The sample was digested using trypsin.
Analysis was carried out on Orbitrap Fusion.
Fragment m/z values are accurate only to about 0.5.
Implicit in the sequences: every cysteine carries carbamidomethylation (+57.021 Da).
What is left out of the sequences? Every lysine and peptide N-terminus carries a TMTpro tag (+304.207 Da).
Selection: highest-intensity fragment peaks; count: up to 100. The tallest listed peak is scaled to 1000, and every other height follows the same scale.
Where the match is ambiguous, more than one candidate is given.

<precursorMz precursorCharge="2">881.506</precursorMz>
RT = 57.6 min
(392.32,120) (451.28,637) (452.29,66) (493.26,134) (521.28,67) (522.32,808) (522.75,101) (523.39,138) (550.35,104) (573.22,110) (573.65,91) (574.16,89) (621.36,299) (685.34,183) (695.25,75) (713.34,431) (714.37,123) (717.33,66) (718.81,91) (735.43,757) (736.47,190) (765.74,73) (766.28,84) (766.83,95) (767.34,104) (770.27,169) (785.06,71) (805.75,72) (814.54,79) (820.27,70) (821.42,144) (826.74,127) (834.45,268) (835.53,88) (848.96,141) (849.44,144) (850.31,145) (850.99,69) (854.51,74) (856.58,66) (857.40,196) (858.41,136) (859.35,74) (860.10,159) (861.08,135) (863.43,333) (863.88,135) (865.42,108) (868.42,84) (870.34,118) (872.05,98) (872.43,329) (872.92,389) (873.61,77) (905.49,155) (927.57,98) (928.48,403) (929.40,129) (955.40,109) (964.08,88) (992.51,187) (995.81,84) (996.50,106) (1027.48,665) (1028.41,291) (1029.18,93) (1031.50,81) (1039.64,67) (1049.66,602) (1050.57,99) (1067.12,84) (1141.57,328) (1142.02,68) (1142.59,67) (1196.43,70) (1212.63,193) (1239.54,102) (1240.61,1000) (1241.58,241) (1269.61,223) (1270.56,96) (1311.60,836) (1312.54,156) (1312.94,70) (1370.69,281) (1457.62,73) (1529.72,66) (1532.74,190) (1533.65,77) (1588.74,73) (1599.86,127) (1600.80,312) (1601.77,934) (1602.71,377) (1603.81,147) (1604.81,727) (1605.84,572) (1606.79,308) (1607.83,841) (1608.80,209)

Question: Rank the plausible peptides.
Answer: STGYGSAVNVAK [99%]

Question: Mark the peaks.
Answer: y1 451.28 | y3 621.36 | y4 735.43 | y5 834.45 | y6 905.49 | y7 992.51 | y8 1049.66 | y9 1212.63 | y10 1269.61 | y11 1370.69 | b1 392.32 | b2 493.26 | b3 550.35 | b4 713.34 | b5 770.27 | b6 857.40 | b7 928.48 | b8 1027.48 | b9 1141.57 | b10 1240.61 | b11 1311.60 | y4-H2O 717.33 | b4-H2O 695.25 | a4 685.34 | y2 or a3 522.32 | precursor-H2O 2+ 872.92 | y1 isotope 452.29 | b4 isotope 714.37 | y4 isotope 736.47 | y5 isotope 835.53 | b6 isotope 858.41 | b7 isotope 929.40 | b8 isotope 1028.41 | y8 isotope 1050.57 | b10 isotope 1241.58 | y10 isotope 1270.56 | b11 isotope 1312.54

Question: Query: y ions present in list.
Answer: y1, y3, y4, y5, y6, y7, y8, y9, y10 and y11.

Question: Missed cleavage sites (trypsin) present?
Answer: Zero missed sites.

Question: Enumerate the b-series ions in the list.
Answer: b1, b2, b3, b4, b5, b6, b7, b8, b9, b10 and b11.